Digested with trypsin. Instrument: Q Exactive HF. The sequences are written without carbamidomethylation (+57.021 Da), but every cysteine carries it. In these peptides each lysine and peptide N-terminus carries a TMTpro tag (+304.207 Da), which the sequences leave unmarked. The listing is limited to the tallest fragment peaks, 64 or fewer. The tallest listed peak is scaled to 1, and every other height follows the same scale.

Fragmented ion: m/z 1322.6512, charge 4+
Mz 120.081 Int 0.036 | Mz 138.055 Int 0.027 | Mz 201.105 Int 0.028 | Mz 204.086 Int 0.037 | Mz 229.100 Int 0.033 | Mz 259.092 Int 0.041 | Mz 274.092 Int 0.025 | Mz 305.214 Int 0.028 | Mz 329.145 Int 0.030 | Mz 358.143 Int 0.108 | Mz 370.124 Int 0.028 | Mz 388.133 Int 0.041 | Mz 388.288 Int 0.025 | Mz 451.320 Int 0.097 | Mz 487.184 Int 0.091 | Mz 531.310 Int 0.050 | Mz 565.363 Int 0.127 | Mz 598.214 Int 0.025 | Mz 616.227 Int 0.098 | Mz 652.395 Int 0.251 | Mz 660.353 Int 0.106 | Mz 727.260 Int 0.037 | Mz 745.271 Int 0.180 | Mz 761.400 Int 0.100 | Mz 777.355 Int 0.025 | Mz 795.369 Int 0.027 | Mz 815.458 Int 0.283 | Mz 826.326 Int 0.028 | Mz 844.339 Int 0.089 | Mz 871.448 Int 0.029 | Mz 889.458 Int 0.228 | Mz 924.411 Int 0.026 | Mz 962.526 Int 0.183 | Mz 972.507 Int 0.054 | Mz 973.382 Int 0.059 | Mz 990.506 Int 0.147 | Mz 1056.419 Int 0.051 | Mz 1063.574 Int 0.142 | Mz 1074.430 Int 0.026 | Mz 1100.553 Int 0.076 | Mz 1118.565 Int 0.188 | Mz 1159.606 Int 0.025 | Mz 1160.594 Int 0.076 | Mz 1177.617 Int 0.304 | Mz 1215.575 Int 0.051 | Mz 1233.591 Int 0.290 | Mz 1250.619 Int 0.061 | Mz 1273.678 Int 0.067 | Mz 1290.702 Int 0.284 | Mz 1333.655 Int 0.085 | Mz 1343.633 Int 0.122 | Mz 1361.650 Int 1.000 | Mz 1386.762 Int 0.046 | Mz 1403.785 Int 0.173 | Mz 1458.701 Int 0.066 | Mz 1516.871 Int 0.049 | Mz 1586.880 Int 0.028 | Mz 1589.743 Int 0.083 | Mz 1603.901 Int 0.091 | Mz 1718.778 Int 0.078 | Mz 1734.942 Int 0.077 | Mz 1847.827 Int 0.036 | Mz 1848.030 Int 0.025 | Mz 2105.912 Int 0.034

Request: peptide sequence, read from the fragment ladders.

The precursor has m/z 1322.6512 and charge 4+, which gives a neutral mass of 5286.576 Da.

y series, read from the C-terminus, beginning at water plus a proton (19.018):
y1 451.320: +432.302 = K(+304.21)
y2 565.363: +114.043 = N
y3 652.395: +87.032 = S
y4 815.458: +163.063 = Y
y5 962.526: +147.068 = F
y6 1063.574: +101.048 = T
y7 1177.617: +114.043 = N
y8 1290.702: +113.085 = L/I
y9 1403.785: +113.083 = L/I
y10 1516.871: +113.086 = L/I
y11 1603.901: +87.030 = S
y12 1734.942: +131.041 = M
y13 1848.030: +113.088 = L/I
Whole peptide (MH+) minus the last y ion: 3439.55 = a stretch of undetermined residues

b-ion series, N-terminus onward, starting at 1.007 (a proton):
b2 531.310: +530.303 = a gap that may be E + P, after taking off the terminal +304.21 (this step gives no order)
b3 660.353: +129.043 = E
b4 761.400: +101.047 = T
b5 889.458: +128.058 = Q
b6 990.506: +101.048 = T
b7 1118.565: +128.059 = Q
b8 1233.591: +115.026 = D
b9 1361.650: +128.059 = Q
b10 1458.701: +97.051 = P
b11 1589.743: +131.042 = M
b12 1718.778: +129.035 = E
b13 1847.827: +129.049 = E
b15 2105.912: +258.085 = possibly E + E

The complement of y 1848.030 lies 1334.65 from b 2105.912: a stretch of undetermined residues

The steps fix [530.303 Da]ETQTQDQPMEE[258.085 Da][1334.65 Da]LMSLLLNTFYSNK, where a mass stands for residues that they leave open. Read L as L or I.

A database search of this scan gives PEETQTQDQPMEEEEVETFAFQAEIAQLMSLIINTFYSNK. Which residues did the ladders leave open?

530.303: (+304.21)-PE, 530.303 by calculation
258.085: EE, 258.085 by calculation
1334.65: VETFAFQAEIAQ, 1334.651 by calculation
Total: 5286.576 Da calculated, 5286.576 Da from the precursor.

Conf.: firm
Fragment ions:
1361.650: b9
1177.617: y7
1233.591: b8
1290.702: y8
815.458: y4
652.395: y3
889.458: b5
1118.565: b7
962.526: y5
745.271: internal PMEEEE
1403.785: y9
990.506: b6
1063.574: y6
565.363: y2
1343.633: b9-H2O
358.143: internal PME
660.353: b3
761.400: b4
616.227: internal PMEEE
451.320: y1
1603.901: y11
487.184: internal PMEE
1333.655: a9
1589.743: b11
1718.778: b12
1734.942: y12
1160.594: y7-NH3
1100.553: b7-H2O
1273.678: y8-NH3
1458.701: b10
1215.575: b8-H2O
531.310: b2
1516.871: y10
1386.762: y9-NH3
259.092: internal EE
388.133: internal EEE
120.081: immonium F
1847.827: b13
2105.912: b15
229.100: internal PM
329.145: internal QAE
871.448: b5-H2O
305.214: cleaved tag
1586.880: y11-NH3
201.105: internal PM-CO
370.124: internal EEE-H2O
1159.606: y7-H2O
1848.030: y13